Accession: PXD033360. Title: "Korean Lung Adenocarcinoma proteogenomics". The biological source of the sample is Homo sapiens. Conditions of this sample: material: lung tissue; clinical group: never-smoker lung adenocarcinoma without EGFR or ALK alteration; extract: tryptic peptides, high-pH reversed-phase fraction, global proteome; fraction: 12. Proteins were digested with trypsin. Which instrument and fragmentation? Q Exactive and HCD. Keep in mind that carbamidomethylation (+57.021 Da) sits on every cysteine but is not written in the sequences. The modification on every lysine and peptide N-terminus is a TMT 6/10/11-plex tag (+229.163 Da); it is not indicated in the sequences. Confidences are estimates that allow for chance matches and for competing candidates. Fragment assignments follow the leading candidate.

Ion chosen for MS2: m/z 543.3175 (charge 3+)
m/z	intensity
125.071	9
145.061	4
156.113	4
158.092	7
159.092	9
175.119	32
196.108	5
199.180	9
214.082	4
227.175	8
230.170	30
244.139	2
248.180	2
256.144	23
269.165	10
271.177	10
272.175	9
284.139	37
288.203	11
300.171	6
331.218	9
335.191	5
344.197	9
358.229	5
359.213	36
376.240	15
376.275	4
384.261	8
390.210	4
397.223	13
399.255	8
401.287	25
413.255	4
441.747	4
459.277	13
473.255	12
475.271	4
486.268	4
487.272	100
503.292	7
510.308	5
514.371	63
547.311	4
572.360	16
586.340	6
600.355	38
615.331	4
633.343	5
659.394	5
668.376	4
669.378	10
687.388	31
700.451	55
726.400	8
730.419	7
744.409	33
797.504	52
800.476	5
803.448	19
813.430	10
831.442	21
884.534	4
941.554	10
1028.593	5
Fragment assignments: y(1) = 175.12, y(2) = 288.20, y(3) = 401.29, y(4) = 514.37, y(5) = 700.45, y(6) = 797.50, y(6)²⁺ = 399.26, y(7) = 884.53, y(8) = 941.55, y(9) = 1028.59, b(1) = 359.21, b(2) = 487.27, b(3) = 600.36, b(4) = 687.39, b(5) = 744.41, b(6) = 831.44, y(1)-NH3 = 158.09, y(2)-NH3 = 271.18, y(3)-NH3 = 384.26, b(4)-H2O = 669.38, b(5)-H2O = 726.40, b(6)-H2O = 813.43, a(1) = 331.22, a(2) = 459.28, a(3) = 572.36, a(4) = 659.39, a(6) = 803.45, int(SG) = 145.06, int(IL-CO) = 199.18, int(IL) = 227.18, int(PW-CO) = 256.14, int(WI-CO) = 272.18, int(PW) = 284.14, int(WI) = 300.17, int(PWI) = 397.22, int(WIL) = 413.26, int(PWIL) = 510.31, W immonium = 159.09, tag ion = 230.17
Likeliest peptide: EQLSGSPWILLR (prob. 0.99)
Modifications: only the fixed ones
Formula: C72[13C]4H123N18[15N]O20
Error: +0.6 ppm
Matched intensity: 85%
Backbone bonds with an ion: 11 of 11
Protein match: Mixed lineage kinase domain-like protein (MLKL, Q8NB16)
Position in protein: 199-210
Measured neutral mass: 1626.931 Da